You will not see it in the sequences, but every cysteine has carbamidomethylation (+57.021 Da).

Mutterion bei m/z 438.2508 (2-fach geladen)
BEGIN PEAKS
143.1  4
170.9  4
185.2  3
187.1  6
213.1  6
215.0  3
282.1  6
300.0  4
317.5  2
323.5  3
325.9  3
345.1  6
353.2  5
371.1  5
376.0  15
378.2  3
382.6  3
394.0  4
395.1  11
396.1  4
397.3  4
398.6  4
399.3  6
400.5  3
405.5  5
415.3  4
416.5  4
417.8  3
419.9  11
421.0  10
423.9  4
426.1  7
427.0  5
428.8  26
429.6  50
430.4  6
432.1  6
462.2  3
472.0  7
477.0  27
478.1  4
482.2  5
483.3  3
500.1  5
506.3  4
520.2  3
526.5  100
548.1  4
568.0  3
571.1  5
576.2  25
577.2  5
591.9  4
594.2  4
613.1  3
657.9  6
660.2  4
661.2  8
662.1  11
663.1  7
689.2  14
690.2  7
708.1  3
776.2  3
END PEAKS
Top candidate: VSIVTGGSR
Probability correct: 99%
Lower-ranked matches: none in contention
Modified residues: none; Calculated monoisotopic mass: 874.4872 Da; Mass error: -0.2 ppm; Matched intensity: 24%; Backbone bonds with an ion: 4 of 8; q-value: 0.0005; Taxon: Ceratopteris richardii; Measured neutral mass: 874.487 Da; Order not shown by the fragments: V1-S2, G6-R9
Annotation: 376.0 -> y4, 477.0 -> y5 +T, 576.2 -> y6 +V, 689.2 -> y7 +I, 187.1 -> b2 +VS, 300.0 -> b3 +I, 399.3 -> b4 +V, 500.1 -> b5 +T, 282.1 -> b3-H2O, 482.2 -> b5-H2O, 478.1 -> y5 isotope, 577.2 -> y6 isotope, 690.2 -> y7 isotope

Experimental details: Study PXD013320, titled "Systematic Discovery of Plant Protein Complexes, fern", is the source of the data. The sample under study is from Ceratopteris richardii. Experimental condition: run type: fraction series; material: frond extract; extract: native extract, size exclusion chromatography. Protease used: trypsin. MS used: Orbitrap Fusion. Fragments were measured at unit resolution, so match them within 0.5 m/z.